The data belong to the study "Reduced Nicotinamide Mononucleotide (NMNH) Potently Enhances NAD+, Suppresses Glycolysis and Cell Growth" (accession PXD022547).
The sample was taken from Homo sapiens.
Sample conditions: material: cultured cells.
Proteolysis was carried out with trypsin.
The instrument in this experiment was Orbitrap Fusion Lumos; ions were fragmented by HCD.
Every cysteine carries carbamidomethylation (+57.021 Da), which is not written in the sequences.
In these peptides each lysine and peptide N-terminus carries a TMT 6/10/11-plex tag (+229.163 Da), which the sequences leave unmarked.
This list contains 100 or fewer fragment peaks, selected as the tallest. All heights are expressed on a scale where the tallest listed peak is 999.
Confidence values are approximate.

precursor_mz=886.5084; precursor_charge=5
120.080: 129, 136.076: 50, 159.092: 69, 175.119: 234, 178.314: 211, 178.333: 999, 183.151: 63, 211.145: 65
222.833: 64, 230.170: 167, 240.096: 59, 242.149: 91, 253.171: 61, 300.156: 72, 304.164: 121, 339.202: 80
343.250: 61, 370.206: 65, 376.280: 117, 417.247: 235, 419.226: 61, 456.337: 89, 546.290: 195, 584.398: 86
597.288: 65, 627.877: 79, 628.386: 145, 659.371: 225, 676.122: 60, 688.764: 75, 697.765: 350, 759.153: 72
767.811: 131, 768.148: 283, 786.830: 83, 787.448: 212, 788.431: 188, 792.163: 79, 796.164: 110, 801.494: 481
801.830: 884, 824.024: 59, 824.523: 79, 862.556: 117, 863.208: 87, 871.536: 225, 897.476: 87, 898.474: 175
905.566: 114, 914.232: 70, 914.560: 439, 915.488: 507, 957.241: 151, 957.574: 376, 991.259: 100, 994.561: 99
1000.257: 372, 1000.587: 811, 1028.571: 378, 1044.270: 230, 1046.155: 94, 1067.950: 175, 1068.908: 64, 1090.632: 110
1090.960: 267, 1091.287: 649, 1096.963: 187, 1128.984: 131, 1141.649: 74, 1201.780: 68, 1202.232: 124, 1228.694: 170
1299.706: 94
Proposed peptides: {"LLGALCLQRPPVVSKPLTPLQEEMASLLQQIEIER": "99%"}
PTMs: only the fixed ones
Precursor error: +0.1 ppm
Explained intensity: 55%
Bonds covered: 21 of 34
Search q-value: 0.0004
Protein: Large ribosomal subunit protein mL46 (MRPL46, Q9H2W6)
Organism: Homo sapiens
Neutral mass: 4427.506 Da
Fragment assignments:
801.830 b18+++ isotope
1000.587 b23+++ isotope
915.488 y7
801.494 b18+++
1028.571 y8
957.574 b22+++ isotope
1000.257 b23+++
697.765 b15+++
768.148 b17+++ isotope
417.247 y3
175.119 y1
871.536 b20+++
659.371 y5
546.290 y4
898.474 y7-NH3
1228.694 y10
230.170 cleaved tag
957.241 b22+++
767.811 b17+++
304.164 y2
1046.155 b15++
1299.706 y11
242.149 internal LGA
456.337 b2
897.476 y7-H2O
584.398 b4
339.202 internal PLQ
627.877 b9++
1141.649 y9
914.232 b21+++
370.206 internal LQQ
597.288 internal PLQEE
343.250 b1